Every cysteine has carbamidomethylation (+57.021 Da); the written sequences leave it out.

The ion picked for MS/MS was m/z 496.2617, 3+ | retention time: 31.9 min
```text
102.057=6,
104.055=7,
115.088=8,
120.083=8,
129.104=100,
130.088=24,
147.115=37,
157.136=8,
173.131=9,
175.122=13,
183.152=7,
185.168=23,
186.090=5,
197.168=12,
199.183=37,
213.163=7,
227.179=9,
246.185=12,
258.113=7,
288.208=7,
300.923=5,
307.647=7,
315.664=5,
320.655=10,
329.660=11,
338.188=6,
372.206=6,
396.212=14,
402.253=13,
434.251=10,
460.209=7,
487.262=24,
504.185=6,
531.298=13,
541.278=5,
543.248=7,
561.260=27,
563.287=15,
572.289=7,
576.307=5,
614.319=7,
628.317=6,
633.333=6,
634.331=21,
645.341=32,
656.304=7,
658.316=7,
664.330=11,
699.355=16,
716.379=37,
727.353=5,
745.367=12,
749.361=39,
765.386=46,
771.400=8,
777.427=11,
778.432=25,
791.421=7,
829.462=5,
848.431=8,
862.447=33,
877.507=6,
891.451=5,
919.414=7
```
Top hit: SDKETPLANENIR (prob. 99%)
Modified residues: none | Calculated monoisotopic mass: 1485.7423 Da | Error: +14.1 ppm | Matched intensity: 25% | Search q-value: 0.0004
Peak annotations: [(716.379, "y(6)"), (645.341, "y(5)"), (561.260, "b(5)"), (699.355, "y(6)-17"), (531.298, "y(4)"), (175.122, "y(1)"), (402.253, "y(3)"), (329.660, "b(6)^2"), (320.655, "b(6)-18^2"), (771.400, "b(7)"), (460.209, "b(4)"), (543.248, "b(5)-18"), (658.316, "b(6)"), (288.208, "y(2)"), (628.317, "y(5)-17"), (102.057, "E immonium"), (829.462, "y(7)")]
Looks chimeric with: KLDAEGMVK (2+, m/z 495.77): y(1) 147.115, y(2) 246.185, y(4) 434.251, y(6) 634.331, b(7) 745.367, y(7) 749.361, y(8) 862.447

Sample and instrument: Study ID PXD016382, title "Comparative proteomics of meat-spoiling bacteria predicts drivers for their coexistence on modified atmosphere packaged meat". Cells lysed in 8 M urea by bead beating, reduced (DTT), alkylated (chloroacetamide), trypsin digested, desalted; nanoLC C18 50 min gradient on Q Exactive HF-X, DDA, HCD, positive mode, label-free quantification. Recorded for this sample: material: bacterial cells; medium: meat simulation medium; time: exponential growth phase. Protein digestion was performed with trypsin. The fragmentation method was HCD, and the measurements were made on Q Exactive HF-X.